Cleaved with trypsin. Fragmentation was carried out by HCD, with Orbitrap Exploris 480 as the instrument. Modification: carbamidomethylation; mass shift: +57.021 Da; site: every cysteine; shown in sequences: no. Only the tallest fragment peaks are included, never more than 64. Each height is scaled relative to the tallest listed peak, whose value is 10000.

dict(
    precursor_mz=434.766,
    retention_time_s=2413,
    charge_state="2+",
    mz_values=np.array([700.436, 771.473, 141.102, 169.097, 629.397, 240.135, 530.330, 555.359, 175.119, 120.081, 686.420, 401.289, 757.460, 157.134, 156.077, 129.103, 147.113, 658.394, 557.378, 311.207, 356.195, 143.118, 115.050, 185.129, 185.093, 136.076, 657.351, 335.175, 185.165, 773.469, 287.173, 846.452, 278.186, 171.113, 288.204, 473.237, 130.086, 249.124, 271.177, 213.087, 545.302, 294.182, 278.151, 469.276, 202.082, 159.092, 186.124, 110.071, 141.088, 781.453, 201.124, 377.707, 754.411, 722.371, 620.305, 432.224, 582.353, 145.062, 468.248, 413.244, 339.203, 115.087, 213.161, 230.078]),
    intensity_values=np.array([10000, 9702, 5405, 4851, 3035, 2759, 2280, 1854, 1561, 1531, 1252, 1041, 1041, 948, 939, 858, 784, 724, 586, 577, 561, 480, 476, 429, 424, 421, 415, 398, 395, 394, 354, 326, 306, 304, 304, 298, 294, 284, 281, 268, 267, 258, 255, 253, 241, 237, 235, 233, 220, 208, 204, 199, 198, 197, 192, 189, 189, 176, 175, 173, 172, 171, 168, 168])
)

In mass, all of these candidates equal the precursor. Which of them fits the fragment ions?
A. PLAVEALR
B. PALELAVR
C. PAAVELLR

Choice C, PAAVELLR. The matched b and y ions number 5 for A, 5 for B and 11 for C.

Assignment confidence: 99%
Fragment ions: a2 (141.10) | int. AV-CO (143.12) | b2 (169.10) | int. AV (171.11) | y1 (175.12) | b3 (240.14) | y2-NH3 (271.18) | y2 (288.20) | a4 (311.21) | b4 (339.20) | y3 (401.29) | b5 (468.25) | y4 (530.33) | y5 (629.40) | y6 (700.44) | y7 (771.47)